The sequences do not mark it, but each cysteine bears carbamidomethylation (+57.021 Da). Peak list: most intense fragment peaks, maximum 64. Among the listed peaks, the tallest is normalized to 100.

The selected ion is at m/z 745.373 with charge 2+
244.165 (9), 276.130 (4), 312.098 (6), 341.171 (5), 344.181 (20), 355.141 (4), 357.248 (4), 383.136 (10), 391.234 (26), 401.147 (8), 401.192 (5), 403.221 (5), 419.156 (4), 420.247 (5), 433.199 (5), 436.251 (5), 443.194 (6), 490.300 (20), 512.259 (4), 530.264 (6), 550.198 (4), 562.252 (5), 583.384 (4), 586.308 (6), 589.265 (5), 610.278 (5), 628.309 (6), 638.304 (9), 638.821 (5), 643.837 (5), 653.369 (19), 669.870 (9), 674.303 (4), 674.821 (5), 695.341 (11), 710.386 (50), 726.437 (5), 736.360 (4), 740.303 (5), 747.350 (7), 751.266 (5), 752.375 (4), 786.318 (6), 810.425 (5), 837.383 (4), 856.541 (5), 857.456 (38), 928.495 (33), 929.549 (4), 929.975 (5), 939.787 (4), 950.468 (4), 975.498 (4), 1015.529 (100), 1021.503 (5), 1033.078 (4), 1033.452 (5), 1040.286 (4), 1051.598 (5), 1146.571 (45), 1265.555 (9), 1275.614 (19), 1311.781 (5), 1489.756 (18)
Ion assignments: y2 at 244.165, y3 at 391.234, y4 at 490.300, y5 at 653.369, y6 at 710.386, y7 at 857.456, y8 at 928.495, y9 at 1015.529, y10 at 1146.571, y11 at 1275.614, y11^2 at 638.304, b3 at 344.181, b5 at 562.252, b8 at 837.383, p-H2O^2 at 736.360, internal EMSA at 419.156
Candidate: TIEMSAFGYVFPK [99%]
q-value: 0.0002
Precursor neutral mass: 1488.731 Da
Termini: one end was not made by the enzyme
Order taken from the database: T1-I2, P12-K13

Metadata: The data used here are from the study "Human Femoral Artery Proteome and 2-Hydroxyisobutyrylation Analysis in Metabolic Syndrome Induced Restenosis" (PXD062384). The biological source of the sample is Homo sapiens. Proteolysis was carried out with trypsin. Note that the instrument was timsTOF Pro. Fragment peaks have been charge-reduced to 1+ wherever their charge could be determined.